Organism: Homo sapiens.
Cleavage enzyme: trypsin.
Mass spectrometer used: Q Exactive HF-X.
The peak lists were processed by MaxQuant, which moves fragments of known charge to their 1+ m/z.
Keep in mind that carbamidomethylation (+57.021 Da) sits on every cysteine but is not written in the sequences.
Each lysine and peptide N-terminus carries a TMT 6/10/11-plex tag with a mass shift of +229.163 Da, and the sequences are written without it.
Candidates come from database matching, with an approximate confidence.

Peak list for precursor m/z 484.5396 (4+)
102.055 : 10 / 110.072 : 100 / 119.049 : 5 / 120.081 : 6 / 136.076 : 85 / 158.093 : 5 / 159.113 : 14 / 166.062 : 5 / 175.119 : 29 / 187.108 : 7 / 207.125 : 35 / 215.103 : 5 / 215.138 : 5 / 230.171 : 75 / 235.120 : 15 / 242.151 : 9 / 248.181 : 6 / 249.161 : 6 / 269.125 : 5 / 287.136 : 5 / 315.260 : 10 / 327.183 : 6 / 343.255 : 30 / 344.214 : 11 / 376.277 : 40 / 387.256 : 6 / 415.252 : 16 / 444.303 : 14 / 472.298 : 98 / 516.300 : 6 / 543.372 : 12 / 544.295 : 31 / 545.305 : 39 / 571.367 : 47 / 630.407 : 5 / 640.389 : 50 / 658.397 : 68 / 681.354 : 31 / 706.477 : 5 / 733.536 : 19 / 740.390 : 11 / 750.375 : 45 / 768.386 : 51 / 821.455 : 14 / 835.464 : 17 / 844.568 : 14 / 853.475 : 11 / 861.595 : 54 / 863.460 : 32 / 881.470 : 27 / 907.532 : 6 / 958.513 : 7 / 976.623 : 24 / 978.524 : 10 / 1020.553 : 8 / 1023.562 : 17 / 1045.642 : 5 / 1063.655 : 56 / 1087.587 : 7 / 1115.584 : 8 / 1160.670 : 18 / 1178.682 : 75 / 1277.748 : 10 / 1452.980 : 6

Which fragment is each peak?
y1 +K (376.277) | y2 +K (733.536) | y3 +Q (861.595) | y4 +D (976.623) | y5 +S (1063.655) | y6 +D (1178.682) | y7 +V (1277.748) | b1 +L (343.255) | b2 +E (472.298) | b3 +V (571.367) | b4 +S (658.397) | y3-NH3 (844.568) | y5-H2O (1045.642) | y6-H2O (1160.670) | b4-H2O (640.389) | a1 (315.260) | a2 (444.303) | a3 (543.372) | a4 (630.407) | int. VS-CO (159.113) | int. VS (187.108) | int. VD (215.103) | immonium E (102.055) | tag ion (230.171)

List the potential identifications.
{"LEVSVDSDQKK": "99%"}

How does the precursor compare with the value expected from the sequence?
The error is 0.0 ppm, given a calculated m/z of 484.5396.